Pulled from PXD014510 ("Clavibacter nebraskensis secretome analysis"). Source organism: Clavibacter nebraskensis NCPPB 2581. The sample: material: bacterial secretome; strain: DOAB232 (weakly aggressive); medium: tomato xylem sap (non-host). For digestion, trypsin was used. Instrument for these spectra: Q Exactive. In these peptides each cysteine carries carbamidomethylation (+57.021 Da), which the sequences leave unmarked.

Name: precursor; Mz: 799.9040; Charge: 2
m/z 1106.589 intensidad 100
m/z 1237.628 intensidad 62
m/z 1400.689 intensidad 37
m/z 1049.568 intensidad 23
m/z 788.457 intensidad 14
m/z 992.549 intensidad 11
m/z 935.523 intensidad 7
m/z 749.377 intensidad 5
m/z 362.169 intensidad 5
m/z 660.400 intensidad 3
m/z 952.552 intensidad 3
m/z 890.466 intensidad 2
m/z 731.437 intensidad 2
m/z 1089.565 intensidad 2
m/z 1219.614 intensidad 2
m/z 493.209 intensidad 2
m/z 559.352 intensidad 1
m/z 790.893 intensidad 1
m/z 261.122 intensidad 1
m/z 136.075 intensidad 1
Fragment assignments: y5 at 559.352 | y6 +T at 660.400 | y7 +A at 731.437 | y8 +G at 788.457 | y9 +F at 935.523 | y10 +G at 992.549 | y11 +G at 1049.568 | y12 +G at 1106.589 | y13 +M at 1237.628 | y14 +Y at 1400.689 | y15 2+ +P at 749.377 | b3 +TPY at 362.169 | b4 +M at 493.209 | y12-NH3 at 1089.565 | y13-H2O at 1219.614 | precursor-H2O 2+ at 790.893 | int. PY at 261.122 | imm(Y) at 136.075
Peptide matches:
1. TPYMGGGFGATALLSR | near certain
Modified residues: none
Chemical formula: C71H111N19O21S
Error: +0.7 ppm
Explained intensity: 98%
Bond coverage: 11 of 15
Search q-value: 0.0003
From protein: Fe3+-siderophore ABC transporter,substrate binding protein (CMN_00335, A0AAI8ZG53)
Position in protein: 232-247
Species: Clavibacter nebraskensis
Neutral mass: 1597.793 Da